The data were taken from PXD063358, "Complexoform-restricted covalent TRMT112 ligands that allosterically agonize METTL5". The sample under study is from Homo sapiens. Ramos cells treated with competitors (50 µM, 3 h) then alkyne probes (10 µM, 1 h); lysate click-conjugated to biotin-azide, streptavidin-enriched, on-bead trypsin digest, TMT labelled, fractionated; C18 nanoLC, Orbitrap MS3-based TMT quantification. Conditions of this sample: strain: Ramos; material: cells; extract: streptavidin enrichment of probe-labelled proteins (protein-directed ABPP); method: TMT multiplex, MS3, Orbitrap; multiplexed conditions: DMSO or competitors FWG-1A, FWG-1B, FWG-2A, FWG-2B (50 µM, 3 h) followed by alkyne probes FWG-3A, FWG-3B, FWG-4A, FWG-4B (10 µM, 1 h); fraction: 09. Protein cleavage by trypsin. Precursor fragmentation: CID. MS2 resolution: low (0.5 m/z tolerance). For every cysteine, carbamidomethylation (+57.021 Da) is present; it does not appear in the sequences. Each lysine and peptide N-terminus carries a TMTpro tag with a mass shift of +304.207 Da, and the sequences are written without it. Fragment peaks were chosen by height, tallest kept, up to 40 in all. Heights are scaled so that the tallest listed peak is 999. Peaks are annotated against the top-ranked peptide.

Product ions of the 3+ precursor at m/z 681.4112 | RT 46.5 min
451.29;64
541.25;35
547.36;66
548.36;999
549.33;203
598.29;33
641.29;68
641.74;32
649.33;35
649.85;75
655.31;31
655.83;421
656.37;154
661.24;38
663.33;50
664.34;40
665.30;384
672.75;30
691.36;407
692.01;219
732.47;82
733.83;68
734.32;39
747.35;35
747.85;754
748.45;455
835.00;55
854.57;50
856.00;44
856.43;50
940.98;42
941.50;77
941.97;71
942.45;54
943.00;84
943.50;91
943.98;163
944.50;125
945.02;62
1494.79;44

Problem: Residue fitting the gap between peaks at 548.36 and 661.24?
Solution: Between the peaks lies a gap of 112.88, matching leucine or isoleucine (L/I), for which the residue mass is 113.08.

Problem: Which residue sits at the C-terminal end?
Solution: The residue is lysine (K).

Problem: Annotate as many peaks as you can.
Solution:
451.29 → y1
541.25 → b4++
548.36 → y2
549.33 → y2 isotope
598.29 → b5++
655.83 → b6++
661.24 → y3
691.36 → b7++
732.47 → y4
747.85 → b8++
943.50 → y6-H2O
944.50 → y6-NH3
1494.79 → b8

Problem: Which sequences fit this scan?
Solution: KICANDAIPK
Assignment confidence: very high, 99%

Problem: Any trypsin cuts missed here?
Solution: Missed after K1; count 1.

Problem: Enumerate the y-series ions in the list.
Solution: y1, y2, y3 and y4.